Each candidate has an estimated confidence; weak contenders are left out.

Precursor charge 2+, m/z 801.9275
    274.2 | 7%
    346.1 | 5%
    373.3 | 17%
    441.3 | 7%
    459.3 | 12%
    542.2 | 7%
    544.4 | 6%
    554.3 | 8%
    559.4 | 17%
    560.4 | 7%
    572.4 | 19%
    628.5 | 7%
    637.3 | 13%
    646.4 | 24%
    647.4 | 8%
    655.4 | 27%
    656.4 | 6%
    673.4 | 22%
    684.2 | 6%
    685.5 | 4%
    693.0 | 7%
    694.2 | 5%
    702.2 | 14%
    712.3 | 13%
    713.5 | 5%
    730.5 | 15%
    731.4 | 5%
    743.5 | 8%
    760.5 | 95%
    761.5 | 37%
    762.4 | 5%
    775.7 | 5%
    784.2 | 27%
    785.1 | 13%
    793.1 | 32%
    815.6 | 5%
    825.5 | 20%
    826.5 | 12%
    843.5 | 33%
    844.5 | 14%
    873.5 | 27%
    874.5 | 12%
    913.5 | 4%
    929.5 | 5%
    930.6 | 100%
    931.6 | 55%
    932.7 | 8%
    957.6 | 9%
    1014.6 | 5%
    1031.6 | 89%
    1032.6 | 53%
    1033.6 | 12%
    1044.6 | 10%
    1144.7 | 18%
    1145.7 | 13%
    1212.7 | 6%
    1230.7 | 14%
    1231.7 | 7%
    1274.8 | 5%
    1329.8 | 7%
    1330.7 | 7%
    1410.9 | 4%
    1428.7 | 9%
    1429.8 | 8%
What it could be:
1. LSEELTGINSWVVR [high]
Chemical formula: C71H115N19O23
Monoisotopic mass: 1601.8413 Da
Error: -0.5 ppm
Order not shown by the fragments: L1-S2
Marked peaks: 274.2 (y2), 373.3 (y3), 441.3 (b4-H2O), 459.3 (b4), 544.4 (a5), 554.3 (b5-H2O), 559.4 (y4), 560.4 (y4 isotope), 572.4 (b5), 637.3 (y11(2+)), 646.4 (y5), 647.4 (y5 isotope), 655.4 (b6-H2O), 656.4 (b6-H2O isotope), 673.4 (b6), 693.0 (y12-H2O(2+)), 702.2 (y12(2+)), 712.3 (b7-H2O), 713.5 (b7-H2O isotope), 730.5 (b7), 731.4 (b7 isotope), 743.5 (y6-NH3), 760.5 (y6), 761.5 (y6 isotope), 793.1 (p-H2O(2+)), 825.5 (b8-H2O), 826.5 (b8-H2O isotope), 843.5 (b8), 844.5 (b8 isotope), 873.5 (y7), 874.5 (y7 isotope), 913.5 (y8-NH3), 929.5 (a9), 930.6 (y8), 931.6 (y8 isotope), 957.6 (b9), 1014.6 (y9-NH3), 1031.6 (y9), 1032.6 (y9 isotope), 1044.6 (b10), 1144.7 (y10), 1145.7 (y10 isotope), 1212.7 (b11-H2O), 1230.7 (b11), 1231.7 (b11 isotope), 1329.8 (b12), 1410.9 (b13-H2O), 1428.7 (b13), 1429.8 (b13 isotope)

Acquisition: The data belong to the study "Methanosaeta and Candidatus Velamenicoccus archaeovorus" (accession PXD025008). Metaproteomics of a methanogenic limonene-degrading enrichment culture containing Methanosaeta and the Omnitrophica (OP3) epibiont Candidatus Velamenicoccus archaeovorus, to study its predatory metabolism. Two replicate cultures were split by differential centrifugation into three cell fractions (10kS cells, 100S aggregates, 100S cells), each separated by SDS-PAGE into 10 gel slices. Conditions of this sample: run type: fraction series; organism: Methanosaeta and Candidatus Velamenicoccus archaeovorus (enrichment culture); material: cells; medium: methanogenic medium with limonene as carbon source; extract: 10 000 S pellet (10kS cells); fraction: gel slice 02. enzyme=trypsin. Instrument: LTQ Orbitrap Velos; fragmentation: CID. Expect fragment mass errors of up to 0.5 m/z.